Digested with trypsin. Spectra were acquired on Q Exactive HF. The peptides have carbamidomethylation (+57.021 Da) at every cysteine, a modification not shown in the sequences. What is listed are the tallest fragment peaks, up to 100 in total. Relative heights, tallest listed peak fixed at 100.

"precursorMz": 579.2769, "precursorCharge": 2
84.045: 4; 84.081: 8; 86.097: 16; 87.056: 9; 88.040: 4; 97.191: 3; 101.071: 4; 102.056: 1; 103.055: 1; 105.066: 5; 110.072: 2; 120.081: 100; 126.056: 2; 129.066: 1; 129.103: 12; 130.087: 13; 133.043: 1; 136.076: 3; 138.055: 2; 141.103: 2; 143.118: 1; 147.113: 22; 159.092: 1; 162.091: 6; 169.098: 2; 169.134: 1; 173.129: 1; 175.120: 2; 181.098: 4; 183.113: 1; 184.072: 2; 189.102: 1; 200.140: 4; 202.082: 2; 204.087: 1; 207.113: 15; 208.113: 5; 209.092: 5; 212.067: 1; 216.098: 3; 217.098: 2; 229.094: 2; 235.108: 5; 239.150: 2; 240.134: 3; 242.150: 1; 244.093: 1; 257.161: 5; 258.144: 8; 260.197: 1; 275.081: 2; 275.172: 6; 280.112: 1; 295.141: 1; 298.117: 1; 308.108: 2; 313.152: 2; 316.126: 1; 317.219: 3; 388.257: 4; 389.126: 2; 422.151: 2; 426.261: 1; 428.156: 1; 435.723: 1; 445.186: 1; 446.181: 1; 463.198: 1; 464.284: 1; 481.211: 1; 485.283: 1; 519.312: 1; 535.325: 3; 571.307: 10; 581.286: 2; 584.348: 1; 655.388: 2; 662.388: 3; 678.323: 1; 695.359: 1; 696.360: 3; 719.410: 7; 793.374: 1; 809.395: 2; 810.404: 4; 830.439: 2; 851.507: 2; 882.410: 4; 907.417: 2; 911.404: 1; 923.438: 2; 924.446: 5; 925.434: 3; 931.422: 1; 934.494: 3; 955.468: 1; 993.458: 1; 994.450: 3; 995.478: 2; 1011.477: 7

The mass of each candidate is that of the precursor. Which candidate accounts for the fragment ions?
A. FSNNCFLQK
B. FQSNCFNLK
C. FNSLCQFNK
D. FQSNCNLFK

Option A. Matched b and y ions: 9 for A, 3 for B, 2 for C and 2 for D.

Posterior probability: 0.99
Annotation: imm. Q-17 at 84.045; imm. K-17 at 84.081; imm. L/I at 86.097; imm. N at 87.056; imm. Q at 101.071; imm. F at 120.081; y1-18 at 129.103; y1-17 at 130.087; imm. C(cam) at 133.043; y1 at 147.113; int(SN-18) at 184.072; int(SN) at 202.082; a2 at 207.113; b2-18 at 217.098; int(NN) at 229.094; b2 at 235.108; int(LQ) at 242.150; y2-18 at 257.161; y2-17 at 258.144; int(NC) at 275.081; y2 at 275.172; int(CF-28) at 280.112; int(SNN-18) at 298.117; int(CF) at 308.108; int(SNN) at 316.126; y3 at 388.257; int(NNC) at 389.126; int(NCF) at 422.151; b4-18 at 445.186; b4 at 463.198; y4 at 535.325; y5-17 at 678.323; y5 at 695.359; y6 at 809.395; y7 at 923.438; y8-17 at 993.458